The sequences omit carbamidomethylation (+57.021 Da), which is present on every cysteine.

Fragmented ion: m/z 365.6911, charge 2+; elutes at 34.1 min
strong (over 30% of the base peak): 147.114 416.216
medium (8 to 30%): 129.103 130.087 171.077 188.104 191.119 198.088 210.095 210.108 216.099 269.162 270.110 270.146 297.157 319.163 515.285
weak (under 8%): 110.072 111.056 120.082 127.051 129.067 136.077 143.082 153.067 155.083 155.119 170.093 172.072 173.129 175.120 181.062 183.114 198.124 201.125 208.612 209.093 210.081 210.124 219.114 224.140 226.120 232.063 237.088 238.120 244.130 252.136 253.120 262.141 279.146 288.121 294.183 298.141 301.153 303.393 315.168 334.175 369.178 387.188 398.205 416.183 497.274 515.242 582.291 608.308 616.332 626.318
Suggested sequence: NTVPGDK [0.99]
Modifications: none | Molecular formula: C30H51N9O12 | Matched intensity: 65% | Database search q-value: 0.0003 | Residues the ladder does not order: none
What each peak is:
129.103 y1-H2O
130.087 y1-NH3
147.114 y1
155.083 internal PG
173.129 internal TV-CO
183.114 internal TV-H2O
188.104 a2
198.088 b2-H2O
201.125 internal TV
208.612 y4++
216.099 b2
244.130 y2-H2O
262.141 y2
270.110 internal PGD
297.157 b3-H2O
298.141 b3-NH3
301.153 y3-H2O
315.168 b3
319.163 y3
369.178 internal VPGD
398.205 y4-H2O
416.216 y4
497.274 y5-H2O
515.285 y5
616.332 y6

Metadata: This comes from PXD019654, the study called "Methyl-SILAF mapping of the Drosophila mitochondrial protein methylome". The sample originates from Drosophila melanogaster. Digest: trypsin. Fragmentation | HCD.